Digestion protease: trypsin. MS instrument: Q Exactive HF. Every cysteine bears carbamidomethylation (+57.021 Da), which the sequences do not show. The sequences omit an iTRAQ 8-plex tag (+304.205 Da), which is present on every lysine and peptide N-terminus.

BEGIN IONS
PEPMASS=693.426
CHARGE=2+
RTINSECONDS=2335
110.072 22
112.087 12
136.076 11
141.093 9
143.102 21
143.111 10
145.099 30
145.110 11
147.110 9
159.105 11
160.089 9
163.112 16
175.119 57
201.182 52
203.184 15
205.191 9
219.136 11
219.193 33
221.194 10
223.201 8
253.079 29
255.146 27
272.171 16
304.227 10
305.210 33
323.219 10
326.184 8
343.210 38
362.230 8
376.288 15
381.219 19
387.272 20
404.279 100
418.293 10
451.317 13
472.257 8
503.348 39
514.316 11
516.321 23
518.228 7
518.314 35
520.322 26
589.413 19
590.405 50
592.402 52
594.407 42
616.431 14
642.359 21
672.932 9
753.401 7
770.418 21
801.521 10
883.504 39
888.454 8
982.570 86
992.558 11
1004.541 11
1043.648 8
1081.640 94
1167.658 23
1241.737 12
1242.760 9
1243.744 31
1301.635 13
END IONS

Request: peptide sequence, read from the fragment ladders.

The precursor sits at m/z 693.426 with charge 2+, so the neutral mass is 1384.837 Da.

y-ion series, C-terminus onward, starting at 19.018 (water plus a proton):
y1 175.119: +156.101 = R
y2 272.171: +97.052 = P
y3 343.210: +71.039 = A
y4 472.257: +129.047 = E
y6 642.359: +170.102 = a gap consistent with A + V, or G + L/I
y7 770.418: +128.059 = Q
y8 883.504: +113.086 = L/I
y9 982.570: +99.066 = V
Last y -> MH+ (whole peptide): 403.27 = V with the terminal +304.21

We read the b series from the N-terminus, starting from a proton (1.007):
b1 404.279: +403.272 = V with the terminal +304.21
b2 503.348: +99.069 = V
b3 616.431: +113.083 = L/I
b5 801.521: +185.090 = a gap consistent with A + N, or G + Q
b7 1043.648: +242.127 = a gap consistent with E + L/I
Difference between MH+ less water and the last b ion: 324.19 = a gap (residues unknown)

b 801.521 plus y 642.359 differs from the neutral mass plus two protons by 57.03 = G
b 801.521 plus y 472.257 differs from the neutral mass plus two protons by 113.07 = L/I

The matching sequence is VVIQGIEAPR, which has a calculated mass of 1384.835 Da. Telling L from I takes more than these masses.

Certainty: confident, 99%
Fragment matches:
404.279	b1
982.570	y9
175.119	y1
503.348	b2
883.504	y8
343.210	y3
255.146	y2-NH3
770.418	y7
642.359	y6
272.171	y2
376.288	a1
616.431	b3
112.087	imm(R-NH3)
801.521	b5
472.257	y4
1043.648	b7
326.184	y3-NH3
753.401	y7-NH3